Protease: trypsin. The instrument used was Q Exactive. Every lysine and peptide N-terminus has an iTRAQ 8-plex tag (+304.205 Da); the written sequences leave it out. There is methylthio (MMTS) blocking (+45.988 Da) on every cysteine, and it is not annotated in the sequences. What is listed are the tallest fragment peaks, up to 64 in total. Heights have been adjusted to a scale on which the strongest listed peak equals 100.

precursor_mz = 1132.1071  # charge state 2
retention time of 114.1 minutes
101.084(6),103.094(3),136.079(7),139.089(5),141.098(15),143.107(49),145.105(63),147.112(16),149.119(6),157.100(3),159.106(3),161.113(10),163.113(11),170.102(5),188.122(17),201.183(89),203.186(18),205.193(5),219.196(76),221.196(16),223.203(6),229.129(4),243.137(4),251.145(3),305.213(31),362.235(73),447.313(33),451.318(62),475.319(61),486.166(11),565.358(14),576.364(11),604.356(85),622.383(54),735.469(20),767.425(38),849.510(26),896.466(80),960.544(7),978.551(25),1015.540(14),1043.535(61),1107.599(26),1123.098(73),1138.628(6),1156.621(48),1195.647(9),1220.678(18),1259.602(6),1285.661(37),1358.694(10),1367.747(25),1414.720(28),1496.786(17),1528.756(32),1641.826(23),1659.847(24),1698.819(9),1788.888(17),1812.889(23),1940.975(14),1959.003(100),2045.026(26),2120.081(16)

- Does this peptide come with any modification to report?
  No modifications to list.

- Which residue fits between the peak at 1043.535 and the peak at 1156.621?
  The two peaks differ by 113.086; this matches leucine or isoleucine (L/I), residue mass 113.084.

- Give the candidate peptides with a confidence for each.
  GIEYEFLEENLGNK (99%)

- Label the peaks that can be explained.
  451.318 [y1], 565.358 [y2], 622.383 [y3], 735.469 [y4], 849.510 [y5], 978.551 [y6], 1107.599 [y7], 1220.678 [y8], 1367.747 [y9], 1496.786 [y10], 1659.847 [y11], 1788.888 [y12], 362.235 [b1], 475.319 [b2], 604.356 [b3], 767.425 [b4], 896.466 [b5], 1043.535 [b6], 1156.621 [b7], 1285.661 [b8], 1414.720 [b9], 1528.756 [b10], 1641.826 [b11], 1812.889 [b13], 960.544 [y6-H2O], 576.364 [a3], 1015.540 [a6], 1123.098 [parent-H2O²⁺], 136.079 [imm(Y)], 305.213 [whole tag]

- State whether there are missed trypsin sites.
  It has none.

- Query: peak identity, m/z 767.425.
  That peak, m/z 767.425, is b4: the first 4 residues (GIEY), charge 1+.